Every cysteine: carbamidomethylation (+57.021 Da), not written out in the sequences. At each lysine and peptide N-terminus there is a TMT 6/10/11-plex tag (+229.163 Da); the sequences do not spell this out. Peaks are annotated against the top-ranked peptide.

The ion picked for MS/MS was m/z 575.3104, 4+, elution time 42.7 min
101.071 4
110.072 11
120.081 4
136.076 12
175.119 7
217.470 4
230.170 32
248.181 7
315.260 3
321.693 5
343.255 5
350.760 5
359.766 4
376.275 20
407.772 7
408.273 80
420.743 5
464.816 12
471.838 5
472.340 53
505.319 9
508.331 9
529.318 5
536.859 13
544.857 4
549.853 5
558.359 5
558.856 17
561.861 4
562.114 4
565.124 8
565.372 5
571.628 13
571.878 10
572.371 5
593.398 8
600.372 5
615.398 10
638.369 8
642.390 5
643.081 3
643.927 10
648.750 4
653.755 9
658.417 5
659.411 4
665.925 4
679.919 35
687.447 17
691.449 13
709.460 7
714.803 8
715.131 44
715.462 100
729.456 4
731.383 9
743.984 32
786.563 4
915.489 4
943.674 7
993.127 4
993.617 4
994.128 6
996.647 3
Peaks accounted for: 175.119 (y1 +R), 731.383 (y6), 420.743 (b5^2), 638.369 (b9^2), 101.071 (imm Q), 136.076 (imm Y), 230.170 (cleaved tag)
Call: ERPDLPPIQYEPVLCSR, probability 0.60
Neutral mass: 2297.212 Da

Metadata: The origin of the sample is Rattus norvegicus. Sample conditions: material: adenohypophysis; multiplexed conditions: negative control and GnRH (gonadorelin) treated. Digest: trypsin. The measurements used Q Exactive HF as the mass spectrometer and HCD for fragmentation.